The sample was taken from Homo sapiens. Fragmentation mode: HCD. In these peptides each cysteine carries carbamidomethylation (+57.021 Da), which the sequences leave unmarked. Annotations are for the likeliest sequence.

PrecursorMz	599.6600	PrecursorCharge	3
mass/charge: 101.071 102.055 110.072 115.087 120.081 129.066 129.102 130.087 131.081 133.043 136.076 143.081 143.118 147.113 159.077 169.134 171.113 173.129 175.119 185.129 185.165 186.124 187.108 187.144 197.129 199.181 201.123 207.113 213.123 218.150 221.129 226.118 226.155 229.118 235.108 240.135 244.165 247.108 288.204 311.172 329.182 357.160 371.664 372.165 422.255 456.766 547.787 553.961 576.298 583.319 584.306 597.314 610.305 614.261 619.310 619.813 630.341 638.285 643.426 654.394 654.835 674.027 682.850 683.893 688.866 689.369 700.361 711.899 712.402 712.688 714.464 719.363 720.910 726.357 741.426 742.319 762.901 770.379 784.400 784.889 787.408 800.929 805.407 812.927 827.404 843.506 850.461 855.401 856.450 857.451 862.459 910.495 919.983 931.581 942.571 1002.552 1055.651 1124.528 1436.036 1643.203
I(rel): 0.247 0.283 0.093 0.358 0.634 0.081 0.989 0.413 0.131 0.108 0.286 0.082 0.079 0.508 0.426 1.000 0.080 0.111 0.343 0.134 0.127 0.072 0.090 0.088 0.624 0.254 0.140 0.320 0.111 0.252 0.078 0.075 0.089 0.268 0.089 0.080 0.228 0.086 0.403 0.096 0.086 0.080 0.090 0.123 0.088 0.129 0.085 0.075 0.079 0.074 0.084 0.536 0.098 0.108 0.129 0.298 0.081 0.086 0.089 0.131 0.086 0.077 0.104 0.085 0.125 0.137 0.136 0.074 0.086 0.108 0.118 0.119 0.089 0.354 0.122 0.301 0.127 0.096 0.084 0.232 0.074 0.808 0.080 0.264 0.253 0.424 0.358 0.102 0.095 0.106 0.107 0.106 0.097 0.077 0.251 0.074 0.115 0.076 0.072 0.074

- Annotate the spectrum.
  y1 (147.113), y2 (218.150), y6 (643.426), y7 (714.464), y8 (843.506), y8++ (422.255), y9 (942.571), y10 (1055.651), y13++ (720.910), y14++ (800.929), y15++ (850.461), b2 (197.129), b3 (357.160), b5 (614.261), b6 (742.319), b7 (855.401), y1-H2O (129.102), y1-NH3 (130.087), y2-NH3 (201.123), y13-NH3++ (712.402), a2 (169.134), a7 (827.404), Imm-Q (101.071), Imm-E (102.055), Imm-C(cam) (133.043)

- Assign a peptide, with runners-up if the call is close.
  {"PVCQEQLVEAGRLVAK": "99%"}

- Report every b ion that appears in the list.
  b2, b3, b5, b6 and b7.

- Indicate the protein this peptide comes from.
  Talin-1 (TLN1, Q9Y490), residues 730 to 745.

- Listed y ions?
  y1, y2, y6, y7, y8, y9, y10, y13, y14 and y15.

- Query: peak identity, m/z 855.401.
  m/z 855.401 is labelled b7, which refers to the first 7 residues (PVCQEQL), charge 1+.